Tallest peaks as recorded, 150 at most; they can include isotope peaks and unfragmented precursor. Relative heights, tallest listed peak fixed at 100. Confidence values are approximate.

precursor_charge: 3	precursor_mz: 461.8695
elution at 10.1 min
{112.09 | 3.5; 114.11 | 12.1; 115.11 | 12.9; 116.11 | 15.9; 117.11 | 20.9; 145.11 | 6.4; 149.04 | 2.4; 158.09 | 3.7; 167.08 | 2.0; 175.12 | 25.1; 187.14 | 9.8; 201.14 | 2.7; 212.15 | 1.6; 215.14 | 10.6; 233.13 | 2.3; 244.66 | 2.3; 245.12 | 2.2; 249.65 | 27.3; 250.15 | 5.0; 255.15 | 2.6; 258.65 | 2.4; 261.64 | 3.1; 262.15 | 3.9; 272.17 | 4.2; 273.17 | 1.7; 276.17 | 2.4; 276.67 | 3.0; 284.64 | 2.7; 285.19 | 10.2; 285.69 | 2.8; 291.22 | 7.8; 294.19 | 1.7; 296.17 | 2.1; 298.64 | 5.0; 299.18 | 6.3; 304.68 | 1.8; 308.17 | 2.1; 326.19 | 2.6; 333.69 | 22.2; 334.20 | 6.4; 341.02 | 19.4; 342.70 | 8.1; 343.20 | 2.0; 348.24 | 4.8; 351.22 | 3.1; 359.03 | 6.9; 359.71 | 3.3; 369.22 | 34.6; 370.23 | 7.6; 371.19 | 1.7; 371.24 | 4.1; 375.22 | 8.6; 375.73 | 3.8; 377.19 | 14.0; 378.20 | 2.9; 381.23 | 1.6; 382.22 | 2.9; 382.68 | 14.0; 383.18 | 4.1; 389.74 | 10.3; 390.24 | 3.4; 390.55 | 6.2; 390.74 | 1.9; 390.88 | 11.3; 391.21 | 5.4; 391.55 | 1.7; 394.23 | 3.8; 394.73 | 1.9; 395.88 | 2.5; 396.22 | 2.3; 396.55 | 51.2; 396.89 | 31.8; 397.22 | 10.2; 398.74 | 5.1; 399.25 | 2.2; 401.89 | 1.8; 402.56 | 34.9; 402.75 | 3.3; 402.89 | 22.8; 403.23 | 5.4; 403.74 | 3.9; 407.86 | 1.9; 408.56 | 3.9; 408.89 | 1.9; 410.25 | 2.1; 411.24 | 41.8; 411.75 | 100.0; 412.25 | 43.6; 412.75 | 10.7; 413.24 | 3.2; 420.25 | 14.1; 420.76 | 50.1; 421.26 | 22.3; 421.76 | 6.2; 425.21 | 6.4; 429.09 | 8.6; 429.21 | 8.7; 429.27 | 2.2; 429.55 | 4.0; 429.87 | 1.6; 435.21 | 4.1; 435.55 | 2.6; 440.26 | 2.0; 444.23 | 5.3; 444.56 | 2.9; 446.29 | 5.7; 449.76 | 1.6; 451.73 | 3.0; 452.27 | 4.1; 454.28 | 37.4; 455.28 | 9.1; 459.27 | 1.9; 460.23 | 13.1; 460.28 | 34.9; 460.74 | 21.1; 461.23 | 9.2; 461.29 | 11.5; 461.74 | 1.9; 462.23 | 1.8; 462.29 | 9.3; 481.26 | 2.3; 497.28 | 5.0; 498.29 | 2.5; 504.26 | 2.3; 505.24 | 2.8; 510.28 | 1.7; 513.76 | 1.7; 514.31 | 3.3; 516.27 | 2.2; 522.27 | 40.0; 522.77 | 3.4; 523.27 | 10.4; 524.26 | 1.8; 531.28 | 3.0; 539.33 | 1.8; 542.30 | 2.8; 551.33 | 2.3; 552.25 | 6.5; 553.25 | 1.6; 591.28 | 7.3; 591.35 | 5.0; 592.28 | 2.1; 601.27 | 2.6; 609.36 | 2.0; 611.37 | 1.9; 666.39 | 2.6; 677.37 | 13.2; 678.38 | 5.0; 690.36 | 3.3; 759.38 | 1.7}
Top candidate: (itraq4)-QRS(ph)VS(ph)PYSR, probability 0.99
Modified residues: an iTRAQ 4-plex tag on the N-terminus, phosphorylation on S3 and phosphorylation on S5; Formula: C49[13C]3H88N17[15N]O22P2; Precursor error: -0.0 ppm; Matched intensity: 21%; Protein match: Cyclin-dependent kinase 12 (CDK12, Q9NYV4); Taxon: Homo sapiens; Observed mass: 1382.587 Da; Stretches of unproven order: V4-S5
Peak labels: 112.09 = imm R-NH3, 114.11 = reporter ion, 115.11 = reporter ion, 116.11 = reporter ion, 117.11 = reporter ion, 145.11 = cleaved tag, 158.09 = y1-NH3, 175.12 = y1, 215.14 = b2++, 245.12 = y2-NH3, 249.65 = b3-H3PO4++, 250.15 = b3-H3PO4++ isotope, 261.64 = y4++, 262.15 = y2, 273.17 = b1, 298.64 = b3++, 299.18 = b4-H3PO4++, 382.68 = b5-H3PO4++, 383.18 = b5-H3PO4++ isotope, 425.21 = y3, 429.21 = precursor-H3PO4+++, 429.27 = b2, 429.55 = precursor-H3PO4+++ isotope, 498.29 = b3-H3PO4, 504.26 = y4-H2O, 505.24 = y4-NH3, 522.27 = y4, 523.27 = y4 isotope, 690.36 = y6-H3PO4

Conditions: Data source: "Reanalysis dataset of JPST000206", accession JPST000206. Taxon: Homo sapiens. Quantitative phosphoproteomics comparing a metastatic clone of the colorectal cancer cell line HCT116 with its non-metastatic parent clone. IMAC phosphopeptide enrichment, iTRAQ labelling (metastatic 116/117, parent 114/115), SCX fractionation, reversed-phase LC-MS/MS on LTQ Orbitrap Velos with HCD or CID fragmentation. Experimental condition: strain: HCT116; material: cells; extract: IMAC phosphopeptide enrichment; itraq mix: metastatic clone (116, 117) and non-metastatic parent clone (114, 115). The enzyme used for digestion was trypsin. MS instrument: LTQ Orbitrap Velos.